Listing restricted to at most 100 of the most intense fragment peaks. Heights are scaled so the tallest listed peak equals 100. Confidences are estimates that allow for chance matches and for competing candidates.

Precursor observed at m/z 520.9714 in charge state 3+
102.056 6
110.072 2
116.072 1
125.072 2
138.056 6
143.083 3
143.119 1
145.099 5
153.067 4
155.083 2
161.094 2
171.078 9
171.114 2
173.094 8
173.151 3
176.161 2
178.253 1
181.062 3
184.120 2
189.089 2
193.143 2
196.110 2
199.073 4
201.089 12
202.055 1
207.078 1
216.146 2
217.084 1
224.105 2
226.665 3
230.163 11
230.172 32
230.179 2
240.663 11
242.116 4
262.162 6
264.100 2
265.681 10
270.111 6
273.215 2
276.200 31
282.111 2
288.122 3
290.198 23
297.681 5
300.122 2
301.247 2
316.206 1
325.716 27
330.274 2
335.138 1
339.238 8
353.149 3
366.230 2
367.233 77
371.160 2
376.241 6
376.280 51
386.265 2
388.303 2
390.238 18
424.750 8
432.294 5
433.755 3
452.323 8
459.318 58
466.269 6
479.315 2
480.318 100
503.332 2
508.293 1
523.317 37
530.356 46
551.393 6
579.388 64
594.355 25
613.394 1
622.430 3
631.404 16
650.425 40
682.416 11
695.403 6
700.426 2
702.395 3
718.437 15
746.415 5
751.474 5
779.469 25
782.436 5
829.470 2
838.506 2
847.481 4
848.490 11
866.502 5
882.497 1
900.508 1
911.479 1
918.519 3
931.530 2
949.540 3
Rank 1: [TMT6plex]-HLVAESTAM[Oxidation]K[TMT6plex], almost certain, 99%
Calculated monoisotopic mass: 1559.8747 Da | Precursor mass error: +11.3 ppm | Share of listed intensity explained: 85% | Bonds covered: 9 of 9 | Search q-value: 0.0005 | Source protein: PAS modulated sigma54 specific transcriptional regulator, Fis family (Dhaf_0604, B8FV24) | Protein positions: 153-162 | Protein's organism: Desulfitobacterium hafniense | Neutral mass: 1559.892 Da
Matched peaks: 102.056 = immonium E; 110.072 = immonium H; 143.119 = int(VA-CO); 145.099 = int(TA-CO); 155.083 = int(TA-H2O); 161.094 = int(ST-CO); 171.078 = int(ST-H2O); 171.114 = int(VA); 173.094 = int(TA); 184.120 = b1²⁺; 189.089 = int(ST); 199.073 = int(ES-H2O); 201.089 = int(AE); 217.084 = int(ES); 230.163 = y2-CH4SO²⁺; 230.172 = tag ion; 240.663 = b2²⁺; 262.162 = y2²⁺; 265.681 = y3-CH4SO²⁺; 270.111 = int(AES-H2O); 288.122 = int(AES); 290.198 = b3²⁺; 297.681 = y3²⁺; 325.716 = b4²⁺; 339.238 = a1; 367.233 = b1; 376.280 = y1; 390.238 = b5²⁺; 424.750 = b6-H2O²⁺; 433.755 = b6²⁺; 452.323 = a2; 459.318 = y2-CH4SO; 480.318 = b2; 523.317 = y2; 530.356 = y3-CH4SO; 551.393 = a3; 579.388 = b3; 594.355 = y3; 622.430 = a4; 631.404 = y4-CH4SO; 650.425 = b4; 695.403 = y4; 718.437 = y5-CH4SO; 751.474 = a5; 779.469 = b5; 782.436 = y5; 838.506 = a6; 847.481 = y6-CH4SO; 848.490 = b6-H2O; 866.502 = b6; 911.479 = y6; 918.519 = y7-CH4SO; 949.540 = b7-H2O

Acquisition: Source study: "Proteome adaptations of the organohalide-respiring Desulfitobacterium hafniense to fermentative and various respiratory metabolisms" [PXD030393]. Material from Desulfitobacterium hafniense DCB-2 was analysed. The sample: strain: DCB-2; material: cells; extract: OFF-Gel peptide fraction; fraction: 09. Peptides were generated by digestion with trypsin. Spectra were acquired by HCD fragmentation; the instrument was Orbitrap Fusion Lumos.